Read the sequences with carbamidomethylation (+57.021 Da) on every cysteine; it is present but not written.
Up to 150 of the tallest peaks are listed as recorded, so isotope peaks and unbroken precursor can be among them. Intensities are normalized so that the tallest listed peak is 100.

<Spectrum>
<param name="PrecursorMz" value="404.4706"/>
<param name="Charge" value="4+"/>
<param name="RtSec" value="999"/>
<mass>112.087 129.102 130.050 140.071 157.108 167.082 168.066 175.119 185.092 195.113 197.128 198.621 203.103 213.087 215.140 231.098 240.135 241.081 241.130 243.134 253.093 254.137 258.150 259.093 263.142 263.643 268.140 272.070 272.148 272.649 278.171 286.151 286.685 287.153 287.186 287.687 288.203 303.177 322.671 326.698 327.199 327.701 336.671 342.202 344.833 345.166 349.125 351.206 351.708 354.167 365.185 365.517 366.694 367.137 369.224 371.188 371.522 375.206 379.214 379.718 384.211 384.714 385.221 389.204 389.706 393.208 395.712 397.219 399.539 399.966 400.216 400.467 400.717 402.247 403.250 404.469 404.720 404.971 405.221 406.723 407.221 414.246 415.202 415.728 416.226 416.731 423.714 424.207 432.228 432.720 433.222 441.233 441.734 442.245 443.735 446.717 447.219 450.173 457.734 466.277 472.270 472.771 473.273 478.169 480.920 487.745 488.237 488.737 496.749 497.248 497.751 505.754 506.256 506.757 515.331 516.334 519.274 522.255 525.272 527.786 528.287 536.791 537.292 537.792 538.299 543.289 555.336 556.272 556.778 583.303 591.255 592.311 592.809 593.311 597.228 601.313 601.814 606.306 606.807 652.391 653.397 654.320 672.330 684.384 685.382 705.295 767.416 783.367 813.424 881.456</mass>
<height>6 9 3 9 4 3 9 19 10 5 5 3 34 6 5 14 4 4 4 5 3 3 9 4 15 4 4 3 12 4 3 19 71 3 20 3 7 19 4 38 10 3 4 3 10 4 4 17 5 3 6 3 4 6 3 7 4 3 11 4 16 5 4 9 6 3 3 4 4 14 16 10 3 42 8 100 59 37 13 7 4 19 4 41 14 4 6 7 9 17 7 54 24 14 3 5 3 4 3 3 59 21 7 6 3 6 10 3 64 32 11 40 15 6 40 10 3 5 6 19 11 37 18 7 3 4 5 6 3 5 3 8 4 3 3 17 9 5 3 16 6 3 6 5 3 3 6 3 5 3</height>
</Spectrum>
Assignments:
mz,ion
175.12,y1
303.18,y2
286.69,y4++
351.21,y5++
415.73,y6++
472.27,y7++
536.79,y8++
601.31,y9++
286.15,b2
414.25,b3
543.29,b4
272.15,b4++
672.33,b5
336.67,b5++
393.21,b6++
457.73,b7++
522.26,b8++
480.92,b11+++
157.11,y1-H2O
555.34,y4-NH3
278.17,y4-NH3++
684.38,y5-NH3
342.20,y5-H2O++
813.42,y6-NH3
406.72,y6-H2O++
527.79,y8-H2O++
592.31,y9-H2O++
268.14,b2-H2O
397.22,b3-NH3
198.62,b3-H2O++
263.14,b4-H2O++
654.32,b5-H2O
399.97,parent-H2O++++
400.22,parent-NH3++++
404.47,parent++++
215.14,internal EL-CO
231.10,internal EE-CO
241.08,internal EE-H2O
243.13,internal EL
259.09,internal EE
112.09,imm. R-NH3
263.64,b4-H2O++ 13C
272.65,b4++ 13C
287.15,b2 13C
287.19,y4++ 13C
287.69,y4++ 13C2
351.71,y5++ 13C
400.47,parent-NH3++++ 13C
400.72,parent-NH3++++ 13C2
404.72,parent++++ 13C
404.97,parent++++ 13C2
405.22,parent++++ 13C3
407.22,y6-H2O++ 13C
416.23,y6++ 13C
416.73,y6++ 13C2
472.77,y7++ 13C
473.27,y7++ 13C2
528.29,y8-H2O++ 13C
537.29,y8++ 13C
537.79,y8++ 13C2
538.30,y8++ 13C3
592.81,y9-H2O++ 13C
593.31,y9-H2O++ 13C2
601.81,y9++ 13C
685.38,y5-NH3 13C
Candidate: REKEELEEIRQR
Confidence: high, 99%
Alternatives: -
Formula: C66H115N23O24 | Calculated mass: 1613.8485 Da | Matched intensity: 51% | Bond coverage: 9 of 11 | Organism: Homo sapiens | Residues the ladder does not order: R1-E2, I9-R10

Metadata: Organism: Homo sapiens. Enzyme used for proteolysis: trypsin. How were the ions fragmented? By HCD.